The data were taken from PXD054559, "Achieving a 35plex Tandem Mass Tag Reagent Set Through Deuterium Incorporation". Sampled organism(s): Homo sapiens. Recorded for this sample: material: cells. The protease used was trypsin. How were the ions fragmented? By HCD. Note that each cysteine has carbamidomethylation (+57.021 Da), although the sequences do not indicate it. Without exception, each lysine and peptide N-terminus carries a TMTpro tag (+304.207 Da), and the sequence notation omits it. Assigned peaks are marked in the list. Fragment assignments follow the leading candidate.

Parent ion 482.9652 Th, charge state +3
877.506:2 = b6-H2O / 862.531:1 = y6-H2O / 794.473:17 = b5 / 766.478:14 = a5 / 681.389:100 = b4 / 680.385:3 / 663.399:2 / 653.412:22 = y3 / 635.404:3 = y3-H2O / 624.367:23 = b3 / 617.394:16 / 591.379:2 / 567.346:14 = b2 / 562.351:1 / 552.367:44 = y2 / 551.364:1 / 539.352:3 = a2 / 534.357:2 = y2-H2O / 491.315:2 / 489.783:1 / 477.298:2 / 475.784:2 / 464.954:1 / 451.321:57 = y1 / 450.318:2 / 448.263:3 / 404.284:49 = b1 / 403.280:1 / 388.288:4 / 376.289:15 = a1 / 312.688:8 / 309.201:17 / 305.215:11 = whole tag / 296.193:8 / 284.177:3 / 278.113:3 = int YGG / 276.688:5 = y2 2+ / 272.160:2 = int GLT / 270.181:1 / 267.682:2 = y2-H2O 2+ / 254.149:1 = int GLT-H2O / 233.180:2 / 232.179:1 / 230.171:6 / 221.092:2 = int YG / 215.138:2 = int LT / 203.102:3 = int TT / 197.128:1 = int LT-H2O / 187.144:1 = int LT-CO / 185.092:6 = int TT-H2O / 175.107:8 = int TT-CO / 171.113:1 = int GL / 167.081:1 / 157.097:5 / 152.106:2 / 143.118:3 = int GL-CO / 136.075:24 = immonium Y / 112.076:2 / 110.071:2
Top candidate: VYGGLTTK (prob. 99%)
PTMs: only the fixed ones
Chemical formula: C54[13C]14H113N11[15N]4O18
Calculated monoisotopic mass: 1445.8739 Da
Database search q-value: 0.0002
Species: Homo sapiens
Residues the ladder does not order: none